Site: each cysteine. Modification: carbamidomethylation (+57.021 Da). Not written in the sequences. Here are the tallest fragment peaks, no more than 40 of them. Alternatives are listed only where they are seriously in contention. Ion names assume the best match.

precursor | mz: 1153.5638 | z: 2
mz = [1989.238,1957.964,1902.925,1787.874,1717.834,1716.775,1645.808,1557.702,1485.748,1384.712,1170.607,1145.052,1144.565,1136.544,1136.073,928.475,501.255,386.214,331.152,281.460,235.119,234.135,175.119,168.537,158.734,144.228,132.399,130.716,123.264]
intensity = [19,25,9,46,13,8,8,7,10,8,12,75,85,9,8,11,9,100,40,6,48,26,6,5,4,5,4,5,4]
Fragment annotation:
- y1, 175.119
- y3, 386.214
- y8, 928.475
- y10, 1170.607
- y12, 1384.712
- y13, 1485.748
- y14, 1645.808
- y16, 1787.874
- y18, 1957.964
- b2, 235.119
- b3-H2O, 331.152
- b5-H2O, 501.255
- b18-H2O, 1902.925
- precursor-H2O++, 1144.565
- precursor-NH3++, 1145.052
Suggested sequence: HPNAVAACTVDLENLISDPNR
Assignment confidence: near certain
Elemental formula: C96H156N30O34S
Calculated mass: 2305.1121 Da
Precursor error: +0.4 ppm
Intensity explained: 80%
Precursor neutral mass: 2305.113 Da
Order not shown by the fragments: H1-P2, A4-V5, V10-D11, L12-E13, N14-D18, P19-N20

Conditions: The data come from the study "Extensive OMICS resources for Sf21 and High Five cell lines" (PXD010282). Species listed for the study: Spodoptera frugiperda and Trichoplusia ni. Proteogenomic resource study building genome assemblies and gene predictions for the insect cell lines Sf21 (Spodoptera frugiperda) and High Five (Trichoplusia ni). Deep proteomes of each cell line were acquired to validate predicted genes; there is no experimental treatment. Experimental condition: strain: High Five; material: cells; extract: tryptic peptides, high pH reversed-phase prefractionated; method: MaxQuant Andromeda peak list, HCD FTMS. The proteins had been digested by trypsin. Note that fragments of known charge are reported as if singly charged.